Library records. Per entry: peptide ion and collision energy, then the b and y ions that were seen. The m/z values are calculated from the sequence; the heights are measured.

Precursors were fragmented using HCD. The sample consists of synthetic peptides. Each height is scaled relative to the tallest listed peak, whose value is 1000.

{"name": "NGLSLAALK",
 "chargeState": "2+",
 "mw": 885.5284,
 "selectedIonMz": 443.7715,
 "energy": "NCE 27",
 "ions": [[602.387,1000,"y6"],[172.072,440,"b2"],[285.156,340,"b3"],[402.271,290,"y4"],[515.355,230,"y5"],[715.471,170,"y7"],[772.493,160,"y8"],[260.197,120,"y2"],[331.234,120,"y3"],[147.113,100,"y1"],[301.697,20,"y6²⁺"],[358.239,20,"y7²⁺"],[372.188,20,"b4"]]}

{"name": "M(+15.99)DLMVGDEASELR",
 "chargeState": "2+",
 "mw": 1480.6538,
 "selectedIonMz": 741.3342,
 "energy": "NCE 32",
 "ions": [[876.406,1000,"y8"],[975.474,680,"y9"],[376.154,360,"b3"],[704.357,200,"y6"],[1106.515,180,"y10"],[507.194,170,"b4"],[263.070,140,"b2"],[819.384,120,"y7"],[175.119,100,"y1"],[288.203,100,"y2"],[575.315,100,"y5"],[504.278,60,"y4"],[1219.599,50,"y11"],[606.263,20,"b5"],[417.246,10,"y3"]]}

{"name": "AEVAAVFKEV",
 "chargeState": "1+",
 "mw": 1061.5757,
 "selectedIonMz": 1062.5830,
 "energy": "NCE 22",
 "ions": [[945.504,1000,"b9"],[541.298,660,"b6"],[688.366,480,"b7"],[522.292,470,"y4"],[442.230,370,"b5"],[816.461,210,"b8"],[375.224,180,"y3"],[621.361,150,"y5"],[692.398,110,"y6"],[862.503,100,"y8"],[763.435,80,"y7"],[371.193,50,"b4"],[300.155,30,"b3"]]}

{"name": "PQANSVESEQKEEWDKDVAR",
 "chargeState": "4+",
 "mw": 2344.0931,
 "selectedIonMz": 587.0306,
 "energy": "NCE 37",
 "ions": [[460.251,1000,"y4"],[226.119,980,"b2"],[345.224,970,"y3"],[588.346,890,"y5"],[498.231,830,"b5"],[703.373,650,"y6"],[810.387,610,"y13²⁺"],[1147.538,560,"y9"],[874.908,530,"y14²⁺"],[1018.495,480,"y8"],[638.320,470,"y10²⁺"],[889.453,470,"y7"],[175.119,430,"y1"],[297.156,390,"b3"],[411.199,370,"b4"],[246.156,220,"y2"],[574.273,200,"y9²⁺"],[702.349,200,"y11²⁺"],[1275.633,200,"y10"],[294.677,160,"y5²⁺"],[924.442,150,"y15²⁺"],[445.230,140,"y7²⁺"],[597.299,140,"b6"],[540.594,130,"y13³⁺"],[967.958,130,"y16²⁺"],[766.871,120,"y12²⁺"],[509.751,100,"y8²⁺"],[352.190,80,"y6²⁺"],[726.342,70,"b7"],[1024.980,60,"y17²⁺"],[583.608,40,"y14³⁺"],[629.290,40,"b16³⁺"],[645.641,40,"y16³⁺"],[1403.691,40,"y11"],[616.630,30,"y15³⁺"],[707.335,30,"y18³⁺"],[728.831,30,"b13²⁺"],[813.374,30,"b8"],[1070.475,30,"b10"],[664.310,20,"b12²⁺"],[683.656,20,"y17³⁺"],[1060.498,20,"y18²⁺"],[1748.809,20,"y14"]]}

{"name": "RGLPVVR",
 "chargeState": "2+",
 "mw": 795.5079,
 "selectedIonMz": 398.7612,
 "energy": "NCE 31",
 "ions": [[175.119,1000,"y1"],[523.335,710,"b5"],[640.414,530,"y6"],[470.309,430,"y4"],[327.214,360,"b3"],[622.404,320,"b6"],[583.393,130,"y5"],[235.658,40,"y4²⁺"],[274.187,40,"y2"]]}

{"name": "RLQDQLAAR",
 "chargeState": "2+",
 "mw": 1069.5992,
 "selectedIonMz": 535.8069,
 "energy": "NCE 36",
 "ions": [[513.278,1000,"b4"],[558.336,920,"y5"],[175.119,730,"y1"],[641.337,460,"b5"],[914.505,410,"y8"],[825.458,340,"b7"],[754.421,290,"b6"],[801.421,280,"y7"],[896.495,270,"b8"],[673.363,170,"y6"],[398.251,90,"b3"],[321.172,80,"b5²⁺"],[246.156,70,"y2"],[317.193,70,"y3"],[430.277,70,"y4"],[270.192,50,"b2"],[377.714,40,"b6²⁺"]]}

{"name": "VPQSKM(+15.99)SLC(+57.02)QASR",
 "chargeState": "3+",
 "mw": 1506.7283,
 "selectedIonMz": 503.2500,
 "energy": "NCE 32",
 "ions": [[621.277,1000,"y5"],[592.282,580,"y10²⁺"],[704.837,580,"y12²⁺"],[461.247,460,"y4"],[656.311,400,"y11²⁺"],[821.393,340,"y7"],[333.188,280,"y3"],[311.142,140,"y5²⁺"],[734.361,140,"y6"],[968.429,140,"y8"],[175.119,120,"y1"],[197.128,120,"b2"],[548.766,120,"y9²⁺"],[262.151,100,"y2"],[1183.556,40,"y10"]]}

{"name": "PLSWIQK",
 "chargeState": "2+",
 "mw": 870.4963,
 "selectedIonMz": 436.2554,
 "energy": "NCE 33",
 "ions": [[661.367,1000,"y5"],[774.451,590,"y6"],[275.171,570,"y2"],[147.113,540,"y1"],[388.255,500,"y3"],[211.144,410,"b2"],[298.176,390,"b3"],[484.255,240,"b4"],[574.335,230,"y4"],[597.340,70,"b5"]]}

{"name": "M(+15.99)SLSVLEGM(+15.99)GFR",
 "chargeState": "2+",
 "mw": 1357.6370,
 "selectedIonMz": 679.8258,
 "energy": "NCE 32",
 "ions": [[235.075,1000,"b2"],[825.392,800,"y7"],[1011.493,770,"y9"],[348.159,730,"b3"],[712.308,460,"y6"],[583.266,410,"y5"],[924.461,310,"y8"],[1124.577,200,"y10"],[435.191,120,"b4"],[1211.609,100,"y11"],[175.119,90,"y1"],[379.209,90,"y3"],[526.244,40,"y4"],[413.200,30,"y7²⁺"],[534.259,30,"b5"],[322.187,20,"y2"],[647.343,20,"b6"]]}

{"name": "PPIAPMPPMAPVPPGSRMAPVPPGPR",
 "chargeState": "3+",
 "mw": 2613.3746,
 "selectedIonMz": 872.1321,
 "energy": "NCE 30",
 "ions": [[1118.581,1000,"y22²⁺"],[1004.535,826,"y20²⁺"],[379.234,652,"b4"],[308.197,217,"b3"],[607.327,217,"b6"],[1154.100,217,"y23²⁺"],[806.443,130,"y16²⁺"],[956.008,130,"y19²⁺"],[708.382,87,"y14²⁺"],[1070.055,87,"y21²⁺"],[1210.642,87,"y24²⁺"],[1259.168,87,"y25²⁺"],[195.113,43,"b2"],[476.287,43,"b5"],[841.962,43,"y17²⁺"],[1003.510,43,"b10"]]}